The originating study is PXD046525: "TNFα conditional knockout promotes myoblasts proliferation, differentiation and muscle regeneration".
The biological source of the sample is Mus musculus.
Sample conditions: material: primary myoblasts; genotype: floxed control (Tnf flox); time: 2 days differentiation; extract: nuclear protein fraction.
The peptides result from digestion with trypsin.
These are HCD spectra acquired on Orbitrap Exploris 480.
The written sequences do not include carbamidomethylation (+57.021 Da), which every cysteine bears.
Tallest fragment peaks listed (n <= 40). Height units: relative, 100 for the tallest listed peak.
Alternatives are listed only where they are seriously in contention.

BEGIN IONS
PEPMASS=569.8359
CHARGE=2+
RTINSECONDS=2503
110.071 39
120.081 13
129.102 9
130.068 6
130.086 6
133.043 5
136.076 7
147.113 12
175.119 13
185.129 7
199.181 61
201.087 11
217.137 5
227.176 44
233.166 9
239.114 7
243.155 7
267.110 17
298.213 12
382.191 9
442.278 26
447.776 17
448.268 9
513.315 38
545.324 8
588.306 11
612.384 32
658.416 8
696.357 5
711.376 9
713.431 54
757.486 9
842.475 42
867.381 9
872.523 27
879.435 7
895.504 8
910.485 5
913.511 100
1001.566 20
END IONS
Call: MLHVLPSTIK
Estimated confidence: secure, 99%
Calculated monoisotopic mass: 1137.6580 Da
Mass error: -0.7 ppm
Bond coverage: 5 of 9
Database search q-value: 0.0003
Source protein: Probable RNA-binding protein 19 (Rbm19, Q8R3C6)
Position in protein: 470-479
Protein's organism: Mus musculus
Measured neutral mass: 1137.657 Da
Identified fragments: 110.071 is Imm-H, 129.102 is y1-H2O+, 130.086 is y1-NH3+, 147.113 is y1+, 217.137 is a2+, 382.191 is b3+, 447.776 is y8++, 545.324 is y5+, 658.416 is y6+, 757.486 is y7+